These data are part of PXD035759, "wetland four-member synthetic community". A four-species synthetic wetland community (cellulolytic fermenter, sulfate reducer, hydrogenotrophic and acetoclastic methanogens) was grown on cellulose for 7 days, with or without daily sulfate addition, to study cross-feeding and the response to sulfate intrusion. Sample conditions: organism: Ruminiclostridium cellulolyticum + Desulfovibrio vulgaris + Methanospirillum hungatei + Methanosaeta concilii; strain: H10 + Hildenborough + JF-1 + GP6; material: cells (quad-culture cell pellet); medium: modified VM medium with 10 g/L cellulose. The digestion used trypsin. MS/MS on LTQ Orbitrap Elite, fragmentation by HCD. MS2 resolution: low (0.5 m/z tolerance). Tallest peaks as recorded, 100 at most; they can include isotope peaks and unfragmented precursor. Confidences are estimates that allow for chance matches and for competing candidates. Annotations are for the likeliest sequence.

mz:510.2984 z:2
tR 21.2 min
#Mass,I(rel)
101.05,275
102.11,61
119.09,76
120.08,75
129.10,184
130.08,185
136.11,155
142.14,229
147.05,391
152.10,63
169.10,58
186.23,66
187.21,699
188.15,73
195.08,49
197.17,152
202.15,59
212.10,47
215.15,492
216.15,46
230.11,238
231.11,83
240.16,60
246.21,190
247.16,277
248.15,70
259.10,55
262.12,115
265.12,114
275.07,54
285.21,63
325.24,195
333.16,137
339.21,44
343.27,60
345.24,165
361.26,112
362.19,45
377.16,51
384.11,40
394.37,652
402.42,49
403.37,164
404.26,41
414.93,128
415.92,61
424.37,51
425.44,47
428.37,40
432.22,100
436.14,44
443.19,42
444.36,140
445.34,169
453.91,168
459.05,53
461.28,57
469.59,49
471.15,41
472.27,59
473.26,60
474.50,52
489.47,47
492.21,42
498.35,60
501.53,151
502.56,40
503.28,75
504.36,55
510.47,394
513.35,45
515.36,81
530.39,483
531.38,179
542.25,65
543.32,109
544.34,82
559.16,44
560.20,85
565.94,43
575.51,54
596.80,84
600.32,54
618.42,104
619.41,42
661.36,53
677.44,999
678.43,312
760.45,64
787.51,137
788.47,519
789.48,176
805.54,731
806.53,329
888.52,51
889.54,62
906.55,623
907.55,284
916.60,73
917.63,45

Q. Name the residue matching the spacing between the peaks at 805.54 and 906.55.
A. Gap 101.01: threonine (T), residue mass 101.05.

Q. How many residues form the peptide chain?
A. 9 residues long.

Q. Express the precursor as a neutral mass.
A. It comes to 1018.582 Da, via (m/z − 1.00728) × 2.

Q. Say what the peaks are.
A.
ion	m/z
y6	677.44
y7	805.54
a2	187.21
y8	906.55
y7-17	788.47
b2	215.15
y5	530.39
y1	147.05
y7 iso1	806.53
y6 iso1	678.43
y8 iso1	907.55
b3-18	325.24
y2	246.21
y1-17	130.08
y1-18	129.10
y5 iso1	531.38
y7-17 iso1	789.48
y8^2+	453.91
y3	345.24
y7^2+	403.37
b2-18	197.17
p-18^2+	501.53
y7-18	787.51
y8-17	889.54
b3	343.27
b4-18	472.27
y8-18	888.52
y5-17	513.35

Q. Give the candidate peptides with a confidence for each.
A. ITQFGQVVK, 0.99

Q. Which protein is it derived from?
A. Butirosin biosynthesis protein H N-terminal domain-containing protein (Ccel_3254, B8I0Y7, Ruminiclostridium cellulolyticum), residues 208 to 216.

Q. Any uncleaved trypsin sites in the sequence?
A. Missed sites: 0.